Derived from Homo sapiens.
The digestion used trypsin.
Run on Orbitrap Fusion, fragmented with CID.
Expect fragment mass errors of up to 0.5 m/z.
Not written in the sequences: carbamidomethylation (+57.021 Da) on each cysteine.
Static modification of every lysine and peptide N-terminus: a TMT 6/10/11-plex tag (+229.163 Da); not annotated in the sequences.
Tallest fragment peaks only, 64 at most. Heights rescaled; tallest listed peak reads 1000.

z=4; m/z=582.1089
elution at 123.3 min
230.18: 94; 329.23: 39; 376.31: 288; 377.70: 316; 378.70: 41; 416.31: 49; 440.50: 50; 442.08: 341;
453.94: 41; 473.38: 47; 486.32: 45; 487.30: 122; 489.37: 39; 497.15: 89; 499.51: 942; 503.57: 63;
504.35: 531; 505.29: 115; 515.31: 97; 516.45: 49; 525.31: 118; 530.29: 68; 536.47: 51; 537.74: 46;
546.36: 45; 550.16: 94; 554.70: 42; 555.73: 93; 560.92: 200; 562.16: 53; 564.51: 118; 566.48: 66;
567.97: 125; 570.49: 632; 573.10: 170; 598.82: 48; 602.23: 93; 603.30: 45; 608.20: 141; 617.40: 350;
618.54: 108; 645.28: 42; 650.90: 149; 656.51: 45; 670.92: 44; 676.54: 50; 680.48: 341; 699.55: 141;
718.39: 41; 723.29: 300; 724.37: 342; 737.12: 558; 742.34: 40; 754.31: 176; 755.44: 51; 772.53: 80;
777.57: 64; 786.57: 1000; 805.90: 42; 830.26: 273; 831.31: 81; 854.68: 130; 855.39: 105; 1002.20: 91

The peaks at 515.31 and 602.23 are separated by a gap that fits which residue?
Spacing 86.92 -> serine (S), residue mass 87.03.

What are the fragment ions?
786.57: b11²⁺, 499.51: y9³⁺, 570.49: b12³⁺, 737.12: b10²⁺, 504.35: y2, 617.40: y3, 680.48: b9²⁺, 442.08: y7³⁺, 377.70: y4²⁺, 376.31: y1, 754.31: y4, 650.90: b14³⁺, 608.20: b13³⁺, 487.30: a3 or y2-NH3, 505.29: y2 iso1, 618.54: y3 iso1, 855.39: b12²⁺, 515.31: b3, 602.23: b4, 755.44: y4 iso1, 416.31: b2, 486.32: y2-H2O, 603.30: b4 iso1, 805.90: y10²⁺

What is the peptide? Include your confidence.
SVVSLDGDKLVHIQK
Chance of being right: 99%

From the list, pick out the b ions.
b2, b3, b4, b9, b10, b11, b12, b13 and b14.

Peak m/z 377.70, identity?
The peak at m/z 377.70 is assigned to y4²⁺, which represents the last 4 residues (HIQK), charge 2+.

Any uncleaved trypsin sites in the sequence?
The peptide has 1, after K9.

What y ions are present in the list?
y1, y2, y3, y4, y7, y9 and y10.